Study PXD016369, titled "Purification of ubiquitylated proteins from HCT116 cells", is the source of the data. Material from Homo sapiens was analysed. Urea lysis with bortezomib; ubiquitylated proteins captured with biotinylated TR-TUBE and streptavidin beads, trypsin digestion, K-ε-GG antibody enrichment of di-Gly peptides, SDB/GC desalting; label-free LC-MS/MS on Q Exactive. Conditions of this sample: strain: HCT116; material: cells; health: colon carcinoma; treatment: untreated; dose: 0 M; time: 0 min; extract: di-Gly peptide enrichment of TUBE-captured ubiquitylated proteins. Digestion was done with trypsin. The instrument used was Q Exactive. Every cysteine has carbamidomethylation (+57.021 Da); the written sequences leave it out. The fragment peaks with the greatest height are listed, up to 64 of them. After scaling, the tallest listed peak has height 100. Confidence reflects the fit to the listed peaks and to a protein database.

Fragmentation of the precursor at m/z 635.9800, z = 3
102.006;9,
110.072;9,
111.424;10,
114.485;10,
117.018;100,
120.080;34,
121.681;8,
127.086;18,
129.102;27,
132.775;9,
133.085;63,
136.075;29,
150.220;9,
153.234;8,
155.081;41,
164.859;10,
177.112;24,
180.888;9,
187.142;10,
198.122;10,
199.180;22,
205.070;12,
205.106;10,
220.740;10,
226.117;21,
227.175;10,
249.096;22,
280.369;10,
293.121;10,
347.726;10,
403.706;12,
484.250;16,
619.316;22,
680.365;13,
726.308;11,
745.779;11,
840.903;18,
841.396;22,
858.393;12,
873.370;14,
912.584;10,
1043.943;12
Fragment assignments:
m/z 726.308: y6
m/z 873.370: y7 +F
m/z 840.903: y14 2+
m/z 155.081: b2 +GP
m/z 226.117: b3 +A
m/z 403.706: b8 2+
m/z 129.102: y1-H2O
m/z 127.086: a2
m/z 198.122: a3
m/z 484.250: int PGSK[+114.0429]
m/z 680.365: int PGSK[+114.0429]PV
m/z 120.080: imm. F
Peptide call: GPAPGSK[+114.0429]PVQFMDFEGK
Estimated probability: 0.90
Mods: a diglycine remnant of ubiquitin on K7
Chemical formula: C85H128N22O26S
Calculated mass: 1904.9091 Da
Bonds covered: 5 of 16
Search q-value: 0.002
From protein: Sodium-coupled neutral amino acid transporter 5 (SLC38A5, Q8WUX1)
Protein's organism: Homo sapiens
Neutral mass: 1904.918 Da